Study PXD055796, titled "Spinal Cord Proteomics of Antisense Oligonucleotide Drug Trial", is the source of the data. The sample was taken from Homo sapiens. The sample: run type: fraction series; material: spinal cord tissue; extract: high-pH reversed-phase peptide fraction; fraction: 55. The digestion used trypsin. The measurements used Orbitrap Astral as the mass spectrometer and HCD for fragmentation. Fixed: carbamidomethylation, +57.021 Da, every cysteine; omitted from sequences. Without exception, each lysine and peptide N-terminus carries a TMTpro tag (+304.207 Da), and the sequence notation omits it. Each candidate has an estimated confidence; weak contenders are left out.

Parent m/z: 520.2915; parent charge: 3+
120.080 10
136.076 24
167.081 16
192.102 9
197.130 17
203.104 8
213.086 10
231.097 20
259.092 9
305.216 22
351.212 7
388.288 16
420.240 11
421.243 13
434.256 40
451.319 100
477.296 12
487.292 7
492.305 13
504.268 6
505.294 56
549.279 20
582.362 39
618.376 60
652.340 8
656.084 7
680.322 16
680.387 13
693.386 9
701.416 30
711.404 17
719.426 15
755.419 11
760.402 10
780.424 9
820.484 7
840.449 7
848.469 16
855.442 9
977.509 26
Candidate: EALTEEMK
How sure: 99%
Modified residues: only the fixed ones | Elemental formula: C55[13C]14H117N11[15N]4O22S | Explained intensity: 66% | Cleavages seen: 7 of 7 | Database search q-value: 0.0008 | Source protein: Protein phosphatase 1 regulatory subunit 21 (PPP1R21, Q6ZMI0) | Observed mass: 1557.853 Da
Fragment matches:
y1 451.32
y2 582.36
y3 711.40
y4 840.45
b1 434.26
b2 505.29
b3 618.38
b4 719.43
b5 848.47
b6 977.51
y3-H2O 693.39
b4-H2O 701.42
a2 477.30
int(TE-CO) 203.10
int(TE-H2O) 213.09
int(TE) 231.10
int(EE) 259.09
tag ion 305.22